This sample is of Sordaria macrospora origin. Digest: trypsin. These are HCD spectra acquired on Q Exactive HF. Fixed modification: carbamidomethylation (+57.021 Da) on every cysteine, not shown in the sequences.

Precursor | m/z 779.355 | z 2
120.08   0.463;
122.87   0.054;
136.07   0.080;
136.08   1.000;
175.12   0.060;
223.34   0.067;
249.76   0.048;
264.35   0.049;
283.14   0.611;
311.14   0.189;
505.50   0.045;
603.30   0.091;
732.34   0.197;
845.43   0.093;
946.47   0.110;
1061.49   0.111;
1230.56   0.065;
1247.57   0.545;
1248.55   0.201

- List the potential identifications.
  YFGEDTLENWQR
Match confidence: 99%

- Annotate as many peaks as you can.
  Imm-F at 120.08, Imm-Y at 136.08, y1+ at 175.12, a2+ at 283.14, b2+ at 311.14, y4+ at 603.30, y5+ at 732.34, y6+ at 845.43, y7+ at 946.47, y8+ at 1061.49, y10-NH3+ at 1230.56, y10+ at 1247.57

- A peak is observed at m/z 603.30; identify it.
  Ion: y4+. m/z: 603.30. Corresponds to the last 4 residues (NWQR), charge 1+.

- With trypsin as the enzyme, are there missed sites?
  There are none.

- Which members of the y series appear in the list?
  y1, y4, y5, y6, y7, y8 and y10.